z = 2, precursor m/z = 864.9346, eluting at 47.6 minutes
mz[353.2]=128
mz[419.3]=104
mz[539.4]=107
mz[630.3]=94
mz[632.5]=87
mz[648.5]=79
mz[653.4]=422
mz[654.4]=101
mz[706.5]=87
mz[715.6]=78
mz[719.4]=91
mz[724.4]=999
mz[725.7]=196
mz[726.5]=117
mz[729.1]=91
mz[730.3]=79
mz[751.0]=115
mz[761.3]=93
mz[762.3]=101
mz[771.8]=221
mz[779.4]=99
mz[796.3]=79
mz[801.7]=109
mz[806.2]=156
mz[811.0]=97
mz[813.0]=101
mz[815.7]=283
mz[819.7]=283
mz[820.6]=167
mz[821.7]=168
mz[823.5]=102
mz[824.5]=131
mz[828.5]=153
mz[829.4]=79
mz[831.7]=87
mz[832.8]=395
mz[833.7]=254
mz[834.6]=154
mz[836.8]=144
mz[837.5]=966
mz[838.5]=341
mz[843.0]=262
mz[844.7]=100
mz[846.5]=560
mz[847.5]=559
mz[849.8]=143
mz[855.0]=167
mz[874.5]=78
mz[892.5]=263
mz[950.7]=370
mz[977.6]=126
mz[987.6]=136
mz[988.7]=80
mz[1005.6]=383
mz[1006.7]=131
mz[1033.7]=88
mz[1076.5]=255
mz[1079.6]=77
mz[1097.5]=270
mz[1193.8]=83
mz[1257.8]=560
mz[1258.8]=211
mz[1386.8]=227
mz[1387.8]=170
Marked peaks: 724.4 = y7 | 837.5 = y8 | 1257.8 = y11 | 653.4 = y6 | 1005.6 = b9 | 950.7 = y9 | 838.5 = y8 13C | 815.7 = y15++ | 1097.5 = y10 | 892.5 = b8 | 1076.5 = b10 | 1386.8 = y12 | 1258.8 = y11 13C | 1387.8 = y12 13C | 987.6 = b9-H2O | 1006.7 = b9 13C | 353.2 = y3 | 539.4 = y5 | 419.3 = y8++ | 654.4 = y6 13C | 779.4 = b7 | 761.3 = b7-H2O | 706.5 = y7-H2O | 632.5 = b6 | 988.7 = b9-H2O 13C | 874.5 = b8-H2O | 1079.6 = y10-H2O
Sequence: VSGVEC(+57.02)M(+15.99)IIANDATVK(+6.02) (firm, 99%)
Modified residues: carbamidomethylation on C6, oxidation on M7 and a heavy SILAC label on K16; Formula: C65[13C]6H123N19O26S2; Calculated mass: 1727.8529 Da; Mass error: +1.0 ppm; Bonds covered: 10 of 15

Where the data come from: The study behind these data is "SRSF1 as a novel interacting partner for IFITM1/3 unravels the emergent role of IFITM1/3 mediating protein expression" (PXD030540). Organism of origin: Homo sapiens. Recorded for this sample: strain: SiHa; material: cell lysate streptavidin pull-down eluate; time: 24 h after transfection; extract: streptavidin affinity purification; silac mix: SBP-IFITM1 pull-down vs SBP-empty vector pull-down. Enzymatic digestion was performed using trypsin. Fragment spectra were generated by CID and measured on LTQ Orbitrap Elite. The fragment scans are low resolution (about ±0.5 m/z).